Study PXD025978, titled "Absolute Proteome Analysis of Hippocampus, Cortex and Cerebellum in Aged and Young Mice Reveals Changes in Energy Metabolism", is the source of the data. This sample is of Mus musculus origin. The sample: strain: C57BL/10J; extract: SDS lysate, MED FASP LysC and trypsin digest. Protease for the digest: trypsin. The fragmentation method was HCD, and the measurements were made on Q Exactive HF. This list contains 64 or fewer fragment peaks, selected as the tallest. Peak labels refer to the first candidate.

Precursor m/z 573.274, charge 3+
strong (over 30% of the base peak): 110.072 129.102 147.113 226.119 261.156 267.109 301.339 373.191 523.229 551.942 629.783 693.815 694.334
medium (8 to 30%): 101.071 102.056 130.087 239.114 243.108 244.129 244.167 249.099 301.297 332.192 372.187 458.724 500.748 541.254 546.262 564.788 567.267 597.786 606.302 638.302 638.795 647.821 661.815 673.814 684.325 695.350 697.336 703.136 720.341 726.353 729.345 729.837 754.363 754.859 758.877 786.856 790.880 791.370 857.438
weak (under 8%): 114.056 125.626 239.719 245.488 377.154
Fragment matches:
mz,ion
147.113,y1 +K
261.156,y2 +N
332.192,y3 +A
726.353,y12 2+
790.880,y13 2+ +E
267.109,b2 +HE
523.229,b8 2+
629.783,b10 2+ +VN
693.815,b11 2+ +Q
129.102,y1-H2O
130.087,y1-NH3
244.129,y2-NH3
758.877,y13-CH4SO 2+
249.099,b2-H2O
377.154,b3-H2O
239.114,a2
551.942,prec-CH4SO 3+
567.267,prec-H2O 3+
101.071,imm. Q
102.056,imm. E
110.072,imm. H
Top hit: HEQM[+15.9949]FREAVNQANK - 99%
Modified residues: oxidation on M4; Calculated monoisotopic mass: 1716.8002 Da; Intensity explained: 53%; Cleavages seen: 7 of 13; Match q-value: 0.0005; Neutral mass: 1716.800 Da; Residues the ladder does not order: Q3-A8, V9-N10